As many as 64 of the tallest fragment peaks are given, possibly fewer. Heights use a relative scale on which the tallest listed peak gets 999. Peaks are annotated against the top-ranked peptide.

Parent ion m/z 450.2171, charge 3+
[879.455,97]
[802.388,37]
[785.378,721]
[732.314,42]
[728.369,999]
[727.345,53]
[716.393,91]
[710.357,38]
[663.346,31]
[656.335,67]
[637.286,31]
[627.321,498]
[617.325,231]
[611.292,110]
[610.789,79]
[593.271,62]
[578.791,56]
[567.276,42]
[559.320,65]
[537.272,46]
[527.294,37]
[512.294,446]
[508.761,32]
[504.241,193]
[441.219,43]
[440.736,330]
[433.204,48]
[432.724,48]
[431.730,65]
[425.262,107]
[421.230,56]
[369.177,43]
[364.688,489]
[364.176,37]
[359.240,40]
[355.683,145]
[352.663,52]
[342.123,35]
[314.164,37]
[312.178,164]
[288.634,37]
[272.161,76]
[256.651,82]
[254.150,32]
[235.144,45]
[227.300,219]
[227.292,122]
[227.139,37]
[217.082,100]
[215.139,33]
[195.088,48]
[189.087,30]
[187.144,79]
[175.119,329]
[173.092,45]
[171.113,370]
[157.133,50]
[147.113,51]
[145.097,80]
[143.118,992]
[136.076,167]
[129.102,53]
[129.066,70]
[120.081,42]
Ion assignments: y3 +ERE at 433.20, y4 +A at 504.24, y5 +L at 617.33, y6 +V at 716.39, y7 +Y at 879.46, y8(2+) +H at 508.76, y9(2+) +G at 537.27, y10(2+) +M(ox) at 610.79, b2 +GA at 129.07, b7 at 732.31, y10-CH4SO(2+) at 578.79, imm Y at 136.08, y10(2+) 13C at 611.29
Assignment: GAM(ox)GHYVLAERE (prob. 0.90)
Calculated monoisotopic mass: 1347.6241 Da
Mass error: +4.0 ppm
Share of listed intensity explained: 14%
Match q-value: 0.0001
From protein: Hereditary hemochromatosis protein (HFE, Q30201)
Species: Homo sapiens
Precursor neutral mass: 1347.629 Da
Probable co-eluting peptide: GLTDSIHR (2+, m/z 449.74): b2 at 171.11, y1 at 175.12, b3 at 272.16, y2 at 312.18, y3 at 425.26, y4 at 512.29, y5 at 627.32, y6 at 728.37

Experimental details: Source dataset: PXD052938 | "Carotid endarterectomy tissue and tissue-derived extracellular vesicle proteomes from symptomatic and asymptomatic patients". Source organism: Homo sapiens. The protease here was trypsin. The peptide ions were fragmented by HCD; the mass spectrometer was Orbitrap Exploris 480.